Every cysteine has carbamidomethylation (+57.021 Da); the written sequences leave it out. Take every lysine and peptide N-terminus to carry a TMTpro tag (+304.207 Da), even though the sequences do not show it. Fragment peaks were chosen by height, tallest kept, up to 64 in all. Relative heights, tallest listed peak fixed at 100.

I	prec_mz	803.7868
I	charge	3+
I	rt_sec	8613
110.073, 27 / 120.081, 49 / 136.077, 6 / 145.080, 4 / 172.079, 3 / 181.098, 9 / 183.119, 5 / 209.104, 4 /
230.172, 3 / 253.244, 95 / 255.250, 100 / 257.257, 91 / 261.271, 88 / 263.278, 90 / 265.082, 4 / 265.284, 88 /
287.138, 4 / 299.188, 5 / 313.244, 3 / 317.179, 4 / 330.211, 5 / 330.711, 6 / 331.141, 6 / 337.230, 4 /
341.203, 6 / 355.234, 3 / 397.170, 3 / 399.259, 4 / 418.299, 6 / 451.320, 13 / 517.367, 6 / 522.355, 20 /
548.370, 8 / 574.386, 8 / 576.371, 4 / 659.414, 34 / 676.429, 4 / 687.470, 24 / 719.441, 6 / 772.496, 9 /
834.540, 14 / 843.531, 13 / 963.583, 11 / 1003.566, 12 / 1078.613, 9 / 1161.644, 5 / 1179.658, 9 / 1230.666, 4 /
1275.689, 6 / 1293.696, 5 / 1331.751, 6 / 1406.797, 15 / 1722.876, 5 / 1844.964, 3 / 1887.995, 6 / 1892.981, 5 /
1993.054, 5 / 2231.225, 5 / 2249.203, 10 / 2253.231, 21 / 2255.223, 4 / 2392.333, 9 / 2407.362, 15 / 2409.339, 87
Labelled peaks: {"110.073": "imm. H", "120.081": "imm. F", "330.211": "y3²⁺", "418.299": "b1", "451.320": "y1", "517.367": "b2", "522.355": "y2", "574.386": "b3", "659.414": "y3", "687.470": "b4", "772.496": "y4", "834.540": "b5", "843.531": "y5", "963.583": "b6", "1003.566": "y6", "1078.613": "b7", "1161.644": "b8-H2O", "1179.658": "b8", "1275.689": "b9-H2O", "1293.696": "b9", "1331.751": "y9", "1406.797": "b10", "1722.876": "y12", "1887.995": "b14", "1892.981": "y14", "2409.339": "precursor"}
Candidate: LVGLFEDTNLCAIHAK - 0.80; alternatively LVGLFEDTNLCALHAK - 0.15
The I/L forms fit the peaks equally well.
Observed mass: 2408.339 Da

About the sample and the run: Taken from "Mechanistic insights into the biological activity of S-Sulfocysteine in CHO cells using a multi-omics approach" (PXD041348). Species: Cricetulus griseus. Experimental condition: run type: fraction series; strain: CHO-K1 GS; material: cells; extract: tryptic peptides, high pH reversed-phase fraction; fraction: fraction 4. The enzyme used for digestion was trypsin. Data were collected on timsTOF Pro.